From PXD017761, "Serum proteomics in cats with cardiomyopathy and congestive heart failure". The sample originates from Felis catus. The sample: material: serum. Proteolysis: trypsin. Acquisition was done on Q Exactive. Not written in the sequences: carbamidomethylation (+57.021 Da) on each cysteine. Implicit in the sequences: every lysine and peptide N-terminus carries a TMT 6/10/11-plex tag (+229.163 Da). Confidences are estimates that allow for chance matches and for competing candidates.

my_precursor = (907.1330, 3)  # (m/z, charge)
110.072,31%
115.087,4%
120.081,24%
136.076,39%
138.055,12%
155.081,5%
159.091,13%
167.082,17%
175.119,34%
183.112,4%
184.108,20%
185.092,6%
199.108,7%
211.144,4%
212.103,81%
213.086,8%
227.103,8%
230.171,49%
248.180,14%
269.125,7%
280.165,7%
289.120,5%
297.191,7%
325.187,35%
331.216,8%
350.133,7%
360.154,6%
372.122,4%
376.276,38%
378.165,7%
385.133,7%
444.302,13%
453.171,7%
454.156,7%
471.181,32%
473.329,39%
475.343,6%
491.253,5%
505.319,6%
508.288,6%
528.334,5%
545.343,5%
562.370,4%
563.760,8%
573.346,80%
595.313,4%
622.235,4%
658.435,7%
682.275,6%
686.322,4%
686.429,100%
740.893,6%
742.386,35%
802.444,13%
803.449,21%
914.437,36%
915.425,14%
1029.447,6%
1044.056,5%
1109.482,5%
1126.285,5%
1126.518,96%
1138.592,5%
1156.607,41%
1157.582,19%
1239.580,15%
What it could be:
1. TLEIPGNSDPNIIPDGDFSSFVR, probability 99%
Precursor error: +2.5 ppm
Source protein: C4a anaphylatoxin (A0ABI7YU38)
Location: 1061-1083
Neutral mass: 2718.377 Da
Peak annotations:
686.429  b4+
1126.518  y10+
212.103  internal PN
573.346  b3+
230.171  tag ion
1156.607  b9+
914.437  y8+
325.187  internal PNI
742.386  y6+
175.119  y1+
471.181  internal PGNSD
120.081  F immonium
184.108  internal PN-CO
1239.580  y11+
444.302  b2+
213.086  internal DP
563.760  y10++
331.216  b1+
385.133  internal PDGD
269.125  internal PGN
350.133  internal DFS
658.435  a4+
1029.447  y9+
508.288  y4+
185.092  internal DP-CO
155.081  internal PG
1109.482  y10-NH3+
1138.592  b9-H2O+
491.253  y4-NH3+
545.343  a3+
595.313  y5+
211.144  internal IP